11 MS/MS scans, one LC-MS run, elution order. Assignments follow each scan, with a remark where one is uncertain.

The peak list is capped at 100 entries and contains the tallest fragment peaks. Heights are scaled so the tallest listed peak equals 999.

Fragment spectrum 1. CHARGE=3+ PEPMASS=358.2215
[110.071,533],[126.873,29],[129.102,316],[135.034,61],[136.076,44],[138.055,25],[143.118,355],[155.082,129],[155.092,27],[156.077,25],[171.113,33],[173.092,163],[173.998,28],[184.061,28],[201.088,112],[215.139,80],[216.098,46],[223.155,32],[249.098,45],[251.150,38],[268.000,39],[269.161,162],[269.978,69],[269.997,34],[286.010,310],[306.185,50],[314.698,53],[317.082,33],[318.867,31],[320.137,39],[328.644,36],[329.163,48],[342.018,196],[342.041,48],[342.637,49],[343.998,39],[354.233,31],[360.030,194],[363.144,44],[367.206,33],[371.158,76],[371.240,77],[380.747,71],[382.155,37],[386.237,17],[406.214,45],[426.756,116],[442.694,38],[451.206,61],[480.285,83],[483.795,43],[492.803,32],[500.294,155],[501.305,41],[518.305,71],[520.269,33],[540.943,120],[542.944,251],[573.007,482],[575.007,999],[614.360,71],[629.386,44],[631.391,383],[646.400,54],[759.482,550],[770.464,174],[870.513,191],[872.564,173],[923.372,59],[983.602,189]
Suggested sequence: no confident match

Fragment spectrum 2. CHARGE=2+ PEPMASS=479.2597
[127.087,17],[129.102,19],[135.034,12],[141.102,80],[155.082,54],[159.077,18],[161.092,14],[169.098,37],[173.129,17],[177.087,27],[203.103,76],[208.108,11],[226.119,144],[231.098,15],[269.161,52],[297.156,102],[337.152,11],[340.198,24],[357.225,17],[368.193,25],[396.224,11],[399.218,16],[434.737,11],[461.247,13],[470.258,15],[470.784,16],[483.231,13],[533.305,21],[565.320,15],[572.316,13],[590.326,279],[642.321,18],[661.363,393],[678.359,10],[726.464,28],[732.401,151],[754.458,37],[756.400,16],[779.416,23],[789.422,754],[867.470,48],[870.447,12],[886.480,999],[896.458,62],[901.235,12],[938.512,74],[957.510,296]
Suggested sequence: APGAAQLSSR [probable, 95%]
Assignments: {"internal PG-CO": 127.087, "a2": 141.102, "internal PG": 155.082, "b2": 169.098, "b3-H2O": 208.108, "b3": 226.119, "a4": 269.161, "b4": 297.156, "a5": 340.198, "b5": 368.193, "y9-H2O^2": 434.737, "p-H2O^2": 470.258, "y5-H2O": 572.316, "y5": 590.326, "y6": 661.363, "b8-H2O": 678.359, "y7": 732.401, "y8": 789.422, "y9": 886.480, "p": 957.510}

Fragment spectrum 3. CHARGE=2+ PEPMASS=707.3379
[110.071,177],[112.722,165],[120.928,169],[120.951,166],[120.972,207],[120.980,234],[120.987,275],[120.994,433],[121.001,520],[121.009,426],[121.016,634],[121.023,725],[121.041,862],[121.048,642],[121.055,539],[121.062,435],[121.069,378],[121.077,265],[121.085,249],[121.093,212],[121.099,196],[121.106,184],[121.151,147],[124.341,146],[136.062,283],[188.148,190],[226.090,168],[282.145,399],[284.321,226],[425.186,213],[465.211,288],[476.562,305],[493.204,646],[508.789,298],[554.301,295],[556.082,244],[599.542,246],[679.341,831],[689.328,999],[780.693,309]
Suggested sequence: not identified

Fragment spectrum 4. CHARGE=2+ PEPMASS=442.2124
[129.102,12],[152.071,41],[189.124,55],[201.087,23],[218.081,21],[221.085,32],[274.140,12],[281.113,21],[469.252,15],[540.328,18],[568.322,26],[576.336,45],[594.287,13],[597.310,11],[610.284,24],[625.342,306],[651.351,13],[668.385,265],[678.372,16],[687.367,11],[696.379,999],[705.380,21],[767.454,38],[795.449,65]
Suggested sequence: no peptide assigned

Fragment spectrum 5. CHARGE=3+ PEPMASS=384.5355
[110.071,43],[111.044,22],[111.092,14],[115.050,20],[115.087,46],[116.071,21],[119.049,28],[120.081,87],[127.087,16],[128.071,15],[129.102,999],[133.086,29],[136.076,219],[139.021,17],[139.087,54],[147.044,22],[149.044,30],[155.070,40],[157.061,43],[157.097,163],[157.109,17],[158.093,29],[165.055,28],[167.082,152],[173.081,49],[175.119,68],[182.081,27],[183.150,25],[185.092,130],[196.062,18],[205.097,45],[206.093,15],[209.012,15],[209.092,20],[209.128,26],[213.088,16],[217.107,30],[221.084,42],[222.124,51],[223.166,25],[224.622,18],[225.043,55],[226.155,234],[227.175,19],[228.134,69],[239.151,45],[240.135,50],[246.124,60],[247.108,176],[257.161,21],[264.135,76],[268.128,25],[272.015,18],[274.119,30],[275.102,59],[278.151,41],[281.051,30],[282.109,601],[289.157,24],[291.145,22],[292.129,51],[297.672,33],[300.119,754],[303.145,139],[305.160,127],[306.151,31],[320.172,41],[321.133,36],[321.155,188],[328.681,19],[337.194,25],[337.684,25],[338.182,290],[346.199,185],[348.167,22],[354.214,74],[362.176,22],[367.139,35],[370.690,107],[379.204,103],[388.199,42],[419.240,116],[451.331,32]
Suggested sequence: unknown

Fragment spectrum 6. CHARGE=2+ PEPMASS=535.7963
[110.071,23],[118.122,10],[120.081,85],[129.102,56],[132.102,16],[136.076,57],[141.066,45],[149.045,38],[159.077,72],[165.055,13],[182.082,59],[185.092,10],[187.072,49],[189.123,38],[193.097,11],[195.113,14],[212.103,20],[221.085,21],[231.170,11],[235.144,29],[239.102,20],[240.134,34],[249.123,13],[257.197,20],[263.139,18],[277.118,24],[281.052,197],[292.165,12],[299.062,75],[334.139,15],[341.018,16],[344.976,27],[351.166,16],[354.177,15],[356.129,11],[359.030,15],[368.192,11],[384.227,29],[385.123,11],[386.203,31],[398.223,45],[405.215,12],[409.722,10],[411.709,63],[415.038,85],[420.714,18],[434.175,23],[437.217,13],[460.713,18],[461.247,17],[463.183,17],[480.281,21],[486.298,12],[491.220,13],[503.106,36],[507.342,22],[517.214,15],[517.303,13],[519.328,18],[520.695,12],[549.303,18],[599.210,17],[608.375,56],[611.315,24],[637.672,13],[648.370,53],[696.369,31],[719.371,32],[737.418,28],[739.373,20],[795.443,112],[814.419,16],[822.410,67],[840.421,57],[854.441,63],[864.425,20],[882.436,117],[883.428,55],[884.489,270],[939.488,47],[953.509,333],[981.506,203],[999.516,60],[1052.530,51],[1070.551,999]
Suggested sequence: KEQPQQTVI [probable, 85%]
Assignments: {"y1": 132.102, "y2": 231.170, "b2-H2O": 240.134, "b3-H2O": 368.192, "b3": 386.203, "b7-H2O^2": 411.709, "b7^2": 420.714, "b8-H2O^2": 461.247, "b5": 611.315, "b6": 739.373, "y7-H2O": 795.443, "b7-H2O": 822.410, "b7": 840.421, "b8": 939.488}
Probably co-isolated: GEFEKKYVA [z=2] - b2 187.072, y2 189.123, b3 334.139, b4 463.183, y4 480.281, y5 608.375, b6 719.371, y6 737.418, b7 882.436, y7 884.489, b8 981.506

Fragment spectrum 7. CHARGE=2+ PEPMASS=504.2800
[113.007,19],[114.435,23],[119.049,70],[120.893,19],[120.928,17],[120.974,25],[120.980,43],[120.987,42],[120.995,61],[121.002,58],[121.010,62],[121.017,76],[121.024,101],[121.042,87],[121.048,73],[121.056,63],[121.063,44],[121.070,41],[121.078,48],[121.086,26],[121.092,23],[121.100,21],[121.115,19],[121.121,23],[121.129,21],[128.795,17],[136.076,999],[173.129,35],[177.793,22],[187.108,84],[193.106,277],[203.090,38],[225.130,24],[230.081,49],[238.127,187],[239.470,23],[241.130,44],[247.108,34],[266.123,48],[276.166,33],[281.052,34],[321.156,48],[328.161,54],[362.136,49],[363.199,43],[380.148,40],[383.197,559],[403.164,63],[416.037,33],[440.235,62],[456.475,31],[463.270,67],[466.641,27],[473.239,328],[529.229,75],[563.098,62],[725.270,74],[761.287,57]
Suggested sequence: no peptide assigned

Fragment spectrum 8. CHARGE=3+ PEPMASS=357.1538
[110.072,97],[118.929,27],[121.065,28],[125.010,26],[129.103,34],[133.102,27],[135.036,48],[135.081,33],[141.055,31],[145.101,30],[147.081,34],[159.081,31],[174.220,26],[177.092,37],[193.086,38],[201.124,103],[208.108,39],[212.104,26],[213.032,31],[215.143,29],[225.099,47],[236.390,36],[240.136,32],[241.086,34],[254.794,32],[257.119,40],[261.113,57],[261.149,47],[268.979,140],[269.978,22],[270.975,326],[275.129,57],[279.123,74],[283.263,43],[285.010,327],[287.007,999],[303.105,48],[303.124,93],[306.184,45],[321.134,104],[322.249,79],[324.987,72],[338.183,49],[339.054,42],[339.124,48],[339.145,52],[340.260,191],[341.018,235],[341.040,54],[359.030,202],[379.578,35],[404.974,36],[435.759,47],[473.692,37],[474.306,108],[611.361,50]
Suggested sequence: unassigned

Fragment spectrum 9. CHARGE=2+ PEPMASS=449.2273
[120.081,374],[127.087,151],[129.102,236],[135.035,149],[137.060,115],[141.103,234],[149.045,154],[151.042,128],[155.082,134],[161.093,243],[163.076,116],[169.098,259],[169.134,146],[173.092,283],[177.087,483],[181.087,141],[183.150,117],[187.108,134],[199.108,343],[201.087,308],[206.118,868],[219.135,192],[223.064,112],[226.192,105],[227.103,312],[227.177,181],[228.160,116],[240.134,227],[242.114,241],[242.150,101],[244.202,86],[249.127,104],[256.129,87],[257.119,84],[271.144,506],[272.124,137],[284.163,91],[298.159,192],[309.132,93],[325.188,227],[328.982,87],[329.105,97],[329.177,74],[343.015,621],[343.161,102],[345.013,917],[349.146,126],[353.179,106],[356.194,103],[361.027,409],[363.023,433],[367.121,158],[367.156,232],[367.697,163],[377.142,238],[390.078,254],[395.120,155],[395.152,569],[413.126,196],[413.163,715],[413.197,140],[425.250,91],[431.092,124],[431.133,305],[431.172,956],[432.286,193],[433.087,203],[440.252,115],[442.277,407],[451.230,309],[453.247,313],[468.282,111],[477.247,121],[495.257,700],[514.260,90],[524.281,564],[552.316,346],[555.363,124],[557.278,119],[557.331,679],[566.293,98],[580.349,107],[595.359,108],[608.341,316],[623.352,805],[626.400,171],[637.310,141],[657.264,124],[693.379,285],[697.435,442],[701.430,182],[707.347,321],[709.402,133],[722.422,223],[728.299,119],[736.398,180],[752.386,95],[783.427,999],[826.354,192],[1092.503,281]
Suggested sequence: unidentified

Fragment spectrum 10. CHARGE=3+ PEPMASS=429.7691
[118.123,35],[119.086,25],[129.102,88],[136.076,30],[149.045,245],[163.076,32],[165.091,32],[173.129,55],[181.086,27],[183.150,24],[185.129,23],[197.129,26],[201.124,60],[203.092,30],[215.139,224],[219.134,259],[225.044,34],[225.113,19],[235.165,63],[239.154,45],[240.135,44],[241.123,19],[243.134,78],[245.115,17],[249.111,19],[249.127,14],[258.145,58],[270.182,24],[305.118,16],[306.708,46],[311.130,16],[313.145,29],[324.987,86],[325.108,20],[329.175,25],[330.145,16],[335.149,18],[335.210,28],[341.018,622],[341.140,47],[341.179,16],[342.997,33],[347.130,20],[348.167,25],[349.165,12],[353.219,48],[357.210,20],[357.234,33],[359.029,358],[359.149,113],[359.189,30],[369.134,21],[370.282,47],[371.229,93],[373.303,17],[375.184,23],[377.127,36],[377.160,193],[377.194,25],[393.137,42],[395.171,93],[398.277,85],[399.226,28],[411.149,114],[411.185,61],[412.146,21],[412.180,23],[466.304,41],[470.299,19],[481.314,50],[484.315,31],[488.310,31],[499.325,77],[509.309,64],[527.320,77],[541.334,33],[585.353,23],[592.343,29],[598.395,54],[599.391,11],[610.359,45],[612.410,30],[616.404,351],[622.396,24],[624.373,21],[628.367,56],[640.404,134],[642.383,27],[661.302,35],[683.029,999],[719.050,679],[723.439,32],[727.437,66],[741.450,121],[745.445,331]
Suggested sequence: none found

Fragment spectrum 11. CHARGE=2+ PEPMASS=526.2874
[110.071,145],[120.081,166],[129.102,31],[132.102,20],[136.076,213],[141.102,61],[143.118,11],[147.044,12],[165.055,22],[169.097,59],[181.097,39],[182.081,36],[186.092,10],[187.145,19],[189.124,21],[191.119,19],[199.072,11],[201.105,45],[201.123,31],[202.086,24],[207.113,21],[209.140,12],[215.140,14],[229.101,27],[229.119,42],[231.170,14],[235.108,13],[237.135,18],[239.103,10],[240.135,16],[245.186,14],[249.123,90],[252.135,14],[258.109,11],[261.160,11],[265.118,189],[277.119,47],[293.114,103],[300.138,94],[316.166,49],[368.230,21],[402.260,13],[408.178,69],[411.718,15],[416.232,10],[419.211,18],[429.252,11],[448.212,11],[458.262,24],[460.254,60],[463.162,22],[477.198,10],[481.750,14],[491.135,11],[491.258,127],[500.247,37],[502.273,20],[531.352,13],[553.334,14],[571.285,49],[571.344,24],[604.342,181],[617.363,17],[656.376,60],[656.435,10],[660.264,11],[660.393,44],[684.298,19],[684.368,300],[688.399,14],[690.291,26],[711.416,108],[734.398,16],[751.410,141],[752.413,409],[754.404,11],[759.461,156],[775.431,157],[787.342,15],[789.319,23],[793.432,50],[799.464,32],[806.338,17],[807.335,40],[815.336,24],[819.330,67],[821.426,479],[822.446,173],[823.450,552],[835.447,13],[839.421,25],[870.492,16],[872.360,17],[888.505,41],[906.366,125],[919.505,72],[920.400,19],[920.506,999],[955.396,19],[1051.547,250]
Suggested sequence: YEVEKTLGI [probable, 90%]
Assignments: {"y1": 132.102, "imm(Y)": 136.076, "y2": 189.124, "a2": 265.118, "b2": 293.114, "y5": 531.352, "y6": 660.393, "y7": 759.461, "y8-H2O": 870.492, "y8": 888.505}

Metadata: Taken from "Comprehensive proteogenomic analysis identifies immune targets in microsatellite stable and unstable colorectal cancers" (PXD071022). Species: Homo sapiens. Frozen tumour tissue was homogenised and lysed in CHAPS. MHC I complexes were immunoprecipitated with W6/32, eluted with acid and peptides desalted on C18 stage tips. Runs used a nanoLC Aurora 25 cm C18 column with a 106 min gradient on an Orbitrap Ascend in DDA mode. The sample: material: primary tumor tissue (large intestine); clinical group: mucinous adenocarcinoma; extract: HLA class I peptides (W6/32 immunoprecipitation). No protease step here; the peptides were measured undigested. MS instrument: Orbitrap Ascend.